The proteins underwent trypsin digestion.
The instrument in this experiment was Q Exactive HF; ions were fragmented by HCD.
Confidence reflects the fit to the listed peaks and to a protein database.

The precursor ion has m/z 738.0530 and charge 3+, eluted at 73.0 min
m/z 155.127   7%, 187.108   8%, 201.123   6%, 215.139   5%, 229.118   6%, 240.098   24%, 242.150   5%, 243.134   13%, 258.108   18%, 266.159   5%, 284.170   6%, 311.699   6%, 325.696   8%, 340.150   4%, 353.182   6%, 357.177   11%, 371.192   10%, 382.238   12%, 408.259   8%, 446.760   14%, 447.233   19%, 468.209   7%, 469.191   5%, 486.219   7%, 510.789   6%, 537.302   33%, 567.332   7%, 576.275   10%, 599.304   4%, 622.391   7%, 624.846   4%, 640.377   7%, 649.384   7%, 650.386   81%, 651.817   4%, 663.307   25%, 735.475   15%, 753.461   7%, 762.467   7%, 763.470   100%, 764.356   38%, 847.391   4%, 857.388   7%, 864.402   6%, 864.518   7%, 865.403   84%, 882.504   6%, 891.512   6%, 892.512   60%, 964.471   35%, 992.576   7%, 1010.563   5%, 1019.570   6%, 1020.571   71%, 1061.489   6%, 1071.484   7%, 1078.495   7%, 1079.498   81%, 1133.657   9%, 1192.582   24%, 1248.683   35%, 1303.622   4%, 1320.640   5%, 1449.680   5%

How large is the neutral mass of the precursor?
The expression (m/z − 1.00728) × 3 evaluates to 2211.137 Da.

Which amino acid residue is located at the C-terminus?
Lysine, K.

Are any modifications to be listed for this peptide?
Yes, it is modified: a heavy SILAC label on R1 and a heavy SILAC label on K18.

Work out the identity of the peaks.
155.127 -> y1 +K(+8.01) | 284.170 -> y2 +E | 447.233 -> y3 +Y | 576.275 -> y4 +E | 663.307 -> y5 +S | 764.356 -> y6 +T | 865.403 -> y7 +T | 964.471 -> y8 +V | 1079.498 -> y9 +D | 1192.582 -> y10 +L | 1320.640 -> y11 +Q | 1449.680 -> y12 +E | 408.259 -> b3 +R(+10.01)IQ | 537.302 -> b4 +E | 650.386 -> b5 +I | 325.696 -> b5++ | 763.470 -> b6 +I | 382.238 -> b6++ | 892.512 -> b7 +E | 446.760 -> b7++ | 1020.571 -> b8 +Q | 510.789 -> b8++ | 1133.657 -> b9 +L | 567.332 -> b9++ | 1248.683 -> b10 +D | 624.846 -> b10++ | 266.159 -> y2-H2O | 847.391 -> y7-H2O | 1061.489 -> y9-H2O | 1303.622 -> y11-NH3 | 651.817 -> y11-H2O++ | 622.391 -> a5 | 735.475 -> a6 | 864.518 -> a7 | 992.576 -> a8 | 201.123 -> VT internal | 215.139 -> EI-CO internal | 229.118 -> LD internal | 240.098 -> QE-H2O internal | 242.150 -> IQ internal | 243.134 -> EI internal | 258.108 -> QE internal | 353.182 -> IQE-H2O internal | 357.177 -> QLD internal | 371.192 -> IQE internal | 486.219 -> EQLD internal

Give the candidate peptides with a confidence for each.
1) R(+10.01)IQEIIEQLDVTTSEYEK(+8.01): 0.99

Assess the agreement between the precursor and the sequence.
The calculated value is m/z 738.0536, and the resulting error is -0.8 ppm.